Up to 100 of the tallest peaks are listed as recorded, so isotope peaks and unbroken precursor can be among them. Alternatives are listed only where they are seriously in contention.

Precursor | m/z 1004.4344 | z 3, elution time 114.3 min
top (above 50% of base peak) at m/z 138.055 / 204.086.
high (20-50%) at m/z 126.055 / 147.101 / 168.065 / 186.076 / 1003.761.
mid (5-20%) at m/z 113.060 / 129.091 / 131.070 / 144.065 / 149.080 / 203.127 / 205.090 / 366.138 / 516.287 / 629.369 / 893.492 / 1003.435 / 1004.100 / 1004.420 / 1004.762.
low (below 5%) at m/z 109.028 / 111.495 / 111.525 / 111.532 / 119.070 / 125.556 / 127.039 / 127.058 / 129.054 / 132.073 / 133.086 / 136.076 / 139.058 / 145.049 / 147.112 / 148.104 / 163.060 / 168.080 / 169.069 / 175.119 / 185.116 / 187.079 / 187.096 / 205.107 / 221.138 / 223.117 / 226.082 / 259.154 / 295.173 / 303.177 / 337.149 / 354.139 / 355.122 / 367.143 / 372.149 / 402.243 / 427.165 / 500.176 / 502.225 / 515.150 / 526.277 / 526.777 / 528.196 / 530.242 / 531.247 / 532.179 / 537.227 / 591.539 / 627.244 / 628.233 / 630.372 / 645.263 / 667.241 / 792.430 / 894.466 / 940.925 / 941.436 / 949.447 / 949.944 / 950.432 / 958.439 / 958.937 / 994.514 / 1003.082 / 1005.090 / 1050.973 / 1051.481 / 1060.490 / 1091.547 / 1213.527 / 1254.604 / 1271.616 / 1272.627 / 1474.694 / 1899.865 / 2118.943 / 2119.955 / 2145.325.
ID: QDQC[Carbamidomethyl]IYN[Glycan:HexNAc3Hex3]TTYLNVQR [probable]
Monoisotopic mass: 3010.2860 Da
Precursor mass error: -1.5 ppm
Share of listed intensity explained: 53%
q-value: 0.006
From protein: Alpha-1-acid glycoprotein 1 (ORM1, P02763)
Location: 87-101
Stretches of unproven order: Q1-Q3, Y6-N7
Assignments:
175.119 → y1
303.177 → y2
402.243 → y3
516.287 → y4
629.369 → y5
792.430 → y6
994.514 → y8
1271.616 → y10
372.149 → b3
532.179 → b4
1254.604 → y10-17
355.122 → b3-17
515.150 → b4-17
628.233 → b5-17
138.055 → ox HexNAc fragment
144.065 → ox HexNAc fragment
168.065 → ox HexNAc-2H2O
186.076 → ox HexNAc-H2O
204.086 → ox HexNAc
366.138 → ox HexHexNAc
528.196 → ox Hex2HexNAc
958.439 → Y0(2+)
2118.943 → Y1
136.076 → immonium Y
139.058 → ox HexNAc fragment iso1
169.069 → ox HexNAc-2H2O iso1
187.079 → ox HexNAc-H2O iso1
205.090 → ox HexNAc iso1
367.143 → ox HexHexNAc iso1
630.372 → y5 iso1
958.937 → Y0(2+) iso1
1272.627 → y10 iso1
2119.955 → Y1 iso1

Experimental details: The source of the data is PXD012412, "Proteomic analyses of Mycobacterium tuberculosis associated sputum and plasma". The study covers Mycobacterium tuberculosis and Homo sapiens. The sample: material: blood plasma; extract: FASP tryptic digest. The protease used was trypsin. MS/MS on Q Exactive, fragmentation by HCD.